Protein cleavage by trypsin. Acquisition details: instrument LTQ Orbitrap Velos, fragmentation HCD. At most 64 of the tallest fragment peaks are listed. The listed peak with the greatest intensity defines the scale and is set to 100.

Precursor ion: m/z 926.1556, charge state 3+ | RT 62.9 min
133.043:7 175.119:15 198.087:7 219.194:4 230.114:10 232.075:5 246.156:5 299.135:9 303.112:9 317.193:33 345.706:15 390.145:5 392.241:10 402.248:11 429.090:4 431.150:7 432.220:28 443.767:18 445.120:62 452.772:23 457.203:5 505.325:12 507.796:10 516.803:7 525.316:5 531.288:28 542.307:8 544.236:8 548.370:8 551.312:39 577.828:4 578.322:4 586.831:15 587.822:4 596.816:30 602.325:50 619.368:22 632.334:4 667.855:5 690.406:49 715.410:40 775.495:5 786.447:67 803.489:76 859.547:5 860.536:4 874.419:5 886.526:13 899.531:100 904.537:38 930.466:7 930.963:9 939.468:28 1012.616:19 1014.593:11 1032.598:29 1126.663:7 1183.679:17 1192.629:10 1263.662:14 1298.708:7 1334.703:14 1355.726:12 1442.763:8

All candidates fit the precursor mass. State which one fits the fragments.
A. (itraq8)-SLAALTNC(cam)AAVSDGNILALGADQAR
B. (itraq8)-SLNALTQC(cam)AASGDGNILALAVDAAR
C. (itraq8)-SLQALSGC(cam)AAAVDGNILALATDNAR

Best fit: B

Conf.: 99%
Fragment assignments: y9 (899.53); b5 (803.49); y8 (786.45); y6 (602.33); b4 (690.41); y7 (715.41); b6 (904.54); y3 (317.19); b7 (1032.60); y4 (432.22); y5 (531.29); b3 (619.37); y10 (1012.62); y12 (1183.68); y1 (175.12); b9 (1263.66); b10 (1334.70); b6-H2O (886.53); b2 (505.33); y14 (1355.73); b7-H2O (1014.59); b8 (1192.63); b1 (392.24); TQ internal (230.11); C(cam)AA internal (303.11); y15 (1442.76); y11 (1126.66); immonium C(cam) (133.04); y13 (1298.71); C(cam)A internal (232.08); a5 (775.50); y2 (246.16); TQC(cam) internal (390.15)